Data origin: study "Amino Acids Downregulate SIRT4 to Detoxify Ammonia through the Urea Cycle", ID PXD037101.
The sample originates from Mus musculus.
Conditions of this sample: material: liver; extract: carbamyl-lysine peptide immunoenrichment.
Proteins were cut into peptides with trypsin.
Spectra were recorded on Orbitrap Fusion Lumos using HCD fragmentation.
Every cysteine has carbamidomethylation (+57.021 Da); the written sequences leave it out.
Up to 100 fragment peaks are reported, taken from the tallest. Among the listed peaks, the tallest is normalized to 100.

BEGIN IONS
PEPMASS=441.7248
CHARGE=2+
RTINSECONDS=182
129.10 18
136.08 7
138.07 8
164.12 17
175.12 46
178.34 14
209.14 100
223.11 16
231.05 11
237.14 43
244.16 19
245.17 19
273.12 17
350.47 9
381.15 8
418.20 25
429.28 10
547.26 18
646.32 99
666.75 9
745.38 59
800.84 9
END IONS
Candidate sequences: {"HVVEGADR": "98%"}
Monoisotopic mass: 881.4355 Da
Error: -0.5 ppm
Explained intensity: 67%
Cleavages seen: 4 of 7
Taxon: Mus musculus
Neutral mass: 881.435 Da
Order not fixed by the main ion series: V3-E4, G5-D7
Identified fragments:
- y1, 175.12
- a2, 209.14
- b2, 237.14
- y2-17, 273.12
- y4, 418.20
- y6, 646.32
- y7, 745.38